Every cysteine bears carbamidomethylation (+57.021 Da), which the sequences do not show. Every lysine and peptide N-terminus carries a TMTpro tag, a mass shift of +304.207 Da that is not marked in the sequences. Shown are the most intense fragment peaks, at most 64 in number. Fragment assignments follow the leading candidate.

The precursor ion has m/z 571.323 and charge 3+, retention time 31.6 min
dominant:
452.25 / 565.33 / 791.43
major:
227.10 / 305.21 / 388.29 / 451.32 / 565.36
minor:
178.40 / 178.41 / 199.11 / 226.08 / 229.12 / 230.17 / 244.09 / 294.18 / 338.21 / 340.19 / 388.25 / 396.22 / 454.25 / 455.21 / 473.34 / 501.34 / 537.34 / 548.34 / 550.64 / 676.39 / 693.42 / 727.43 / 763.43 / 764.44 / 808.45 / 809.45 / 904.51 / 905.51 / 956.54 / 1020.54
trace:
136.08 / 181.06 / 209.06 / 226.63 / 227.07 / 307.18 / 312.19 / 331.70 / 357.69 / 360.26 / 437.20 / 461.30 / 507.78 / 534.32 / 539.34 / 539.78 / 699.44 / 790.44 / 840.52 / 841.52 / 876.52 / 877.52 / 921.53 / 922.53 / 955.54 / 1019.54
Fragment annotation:
PE-28 internal	199.11
PE internal	227.10
ID internal	229.12
DQ internal	244.09
tag ion	305.21
LPE internal	340.19
y4-17(2+)	396.22
y1	451.32
b1	452.25
PEID internal	455.21
b2-64	501.34
a2	537.34
y2-17	548.34
b2	565.33
y2	565.36
y3-17	676.39
y3	693.42
b4-64	727.43
a4	763.43
y4-18	790.44
b4	791.43
y4	808.45
y4 isotope	809.45
b5-64	840.52
a5	876.52
b5	904.51
y5	921.53
b6-64	955.54
b6	1019.54
Match: M[Oxidation]LPEIDQNK
Certainty: 99%
Chemical formula: C62[13C]14H128N14[15N]4O23S; Bonds covered: 7 of 8; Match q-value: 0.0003; Source protein: Eukaryotic translation initiation factor 4 gamma 2 (EIF4G2, P78344); Species: Homo sapiens; Precursor neutral mass: 1710.947 Da

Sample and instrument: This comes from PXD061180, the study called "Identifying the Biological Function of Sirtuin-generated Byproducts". The sample is from Homo sapiens. Experimental condition: strain: HCT116; material: cell lysate; extract: soluble fraction after 48-58 °C heat gradient; multiplexed treatments: water control, O-acetyl-ADP-ribose, ADP-ribose, nicotinamide, NAD, AMP (1 mM each). Proteins were digested with trypsin. The spectra come from Orbitrap Fusion Lumos, and fragmentation was by HCD.